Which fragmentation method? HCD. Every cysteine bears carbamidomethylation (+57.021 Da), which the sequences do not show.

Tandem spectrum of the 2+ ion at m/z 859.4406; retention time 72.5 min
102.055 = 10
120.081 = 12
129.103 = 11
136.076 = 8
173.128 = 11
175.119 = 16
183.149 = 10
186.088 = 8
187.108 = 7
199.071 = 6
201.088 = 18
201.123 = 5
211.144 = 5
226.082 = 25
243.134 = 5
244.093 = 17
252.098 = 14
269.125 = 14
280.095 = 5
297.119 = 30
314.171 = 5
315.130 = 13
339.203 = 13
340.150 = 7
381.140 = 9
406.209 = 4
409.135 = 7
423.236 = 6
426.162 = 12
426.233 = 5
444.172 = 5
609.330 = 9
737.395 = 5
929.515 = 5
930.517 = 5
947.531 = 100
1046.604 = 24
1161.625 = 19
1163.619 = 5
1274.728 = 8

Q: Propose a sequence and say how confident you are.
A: ENAELDVPIQSVFTR, 99%

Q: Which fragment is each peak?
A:
947.531: y8
297.119: b3-H2O
226.082: b2-H2O
1046.604: y9
1161.625: y10
201.088: internal AE
244.093: b2
175.119: y1
339.203: internal PIQ
315.130: b3
120.081: Imm-F
426.162: b4-H2O
102.055: a1
183.149: internal PI-CO
609.330: y5
186.088: internal NA
187.108: internal SV
423.236: y3
930.517: y8-H2O M+1
737.395: y6
444.172: b4
929.515: y8-H2O
243.134: internal EL
314.171: internal AEL
211.144: internal PI
426.233: internal PIQS
406.209: y3-NH3